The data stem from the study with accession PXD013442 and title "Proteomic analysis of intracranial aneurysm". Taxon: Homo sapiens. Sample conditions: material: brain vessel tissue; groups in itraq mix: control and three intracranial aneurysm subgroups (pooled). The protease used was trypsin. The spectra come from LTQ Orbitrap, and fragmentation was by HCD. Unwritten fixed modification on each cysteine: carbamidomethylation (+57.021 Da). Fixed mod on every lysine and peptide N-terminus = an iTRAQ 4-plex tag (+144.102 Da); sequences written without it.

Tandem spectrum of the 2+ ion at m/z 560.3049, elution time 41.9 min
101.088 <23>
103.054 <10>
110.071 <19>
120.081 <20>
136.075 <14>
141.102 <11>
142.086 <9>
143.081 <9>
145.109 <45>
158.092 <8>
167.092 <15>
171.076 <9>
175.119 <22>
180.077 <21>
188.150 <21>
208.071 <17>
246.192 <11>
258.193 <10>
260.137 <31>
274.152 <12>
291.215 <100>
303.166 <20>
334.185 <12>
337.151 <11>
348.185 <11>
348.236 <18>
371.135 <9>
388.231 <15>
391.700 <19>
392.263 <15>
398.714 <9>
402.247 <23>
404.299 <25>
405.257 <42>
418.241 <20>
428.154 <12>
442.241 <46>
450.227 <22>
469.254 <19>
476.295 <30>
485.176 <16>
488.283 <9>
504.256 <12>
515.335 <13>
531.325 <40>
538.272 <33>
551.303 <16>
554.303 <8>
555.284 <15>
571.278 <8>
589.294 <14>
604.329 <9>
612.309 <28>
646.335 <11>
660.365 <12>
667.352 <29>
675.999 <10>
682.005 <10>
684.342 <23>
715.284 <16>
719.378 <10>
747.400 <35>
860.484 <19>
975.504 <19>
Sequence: DLSELGSVR
Confidence in the match: 0.99
Source protein: Plectin (PLEC, Q15149) | Protein positions: 3477-3485 | Protein's organism: Homo sapiens | Measured neutral mass: 1118.595 Da | Order not fixed by the main ion series: G6-V8
Peak assignments: y1 (175.119); y4 (418.241); y5 (531.325); y6 (660.365); y7 (747.400); y8 (860.484); b1 (260.137); b4 (589.294); y1-NH3 (158.092); b3-H2O (442.241); b4-H2O (571.278); precursor-H2O++ (551.303); tag ion (145.109)